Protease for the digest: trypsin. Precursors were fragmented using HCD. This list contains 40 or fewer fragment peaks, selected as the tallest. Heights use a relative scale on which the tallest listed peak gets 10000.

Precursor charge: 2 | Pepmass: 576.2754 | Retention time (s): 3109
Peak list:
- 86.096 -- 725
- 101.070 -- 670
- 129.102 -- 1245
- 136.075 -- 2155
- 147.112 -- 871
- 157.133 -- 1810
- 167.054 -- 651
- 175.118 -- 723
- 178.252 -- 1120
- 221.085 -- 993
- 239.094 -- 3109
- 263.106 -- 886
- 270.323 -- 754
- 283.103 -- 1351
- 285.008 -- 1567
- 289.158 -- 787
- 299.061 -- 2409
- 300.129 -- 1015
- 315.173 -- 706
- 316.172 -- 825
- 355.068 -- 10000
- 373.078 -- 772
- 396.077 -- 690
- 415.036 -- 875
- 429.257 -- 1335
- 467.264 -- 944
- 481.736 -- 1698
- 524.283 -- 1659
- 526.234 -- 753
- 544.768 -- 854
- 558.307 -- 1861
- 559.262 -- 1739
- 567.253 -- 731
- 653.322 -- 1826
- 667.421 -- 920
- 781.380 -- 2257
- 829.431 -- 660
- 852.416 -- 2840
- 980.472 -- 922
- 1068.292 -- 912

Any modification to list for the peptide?
Nope.

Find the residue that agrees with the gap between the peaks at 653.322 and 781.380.
They sit 128.058 apart, and that matches glutamine (Q) (residue mass 128.059).

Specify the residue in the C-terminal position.
Arginine, R.

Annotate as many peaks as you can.
- 101.070: Imm-Q
- 136.075: Imm-Y
- 175.118: y_1
- 283.103: b_3-NH3
- 300.129: b_3
- 481.736: y_8-H2O^2+
- 524.283: y_4
- 653.322: y_5
- 781.380: y_6
- 852.416: y_7
- 980.472: y_8

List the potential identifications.
GNQAQEYVSR (0.99)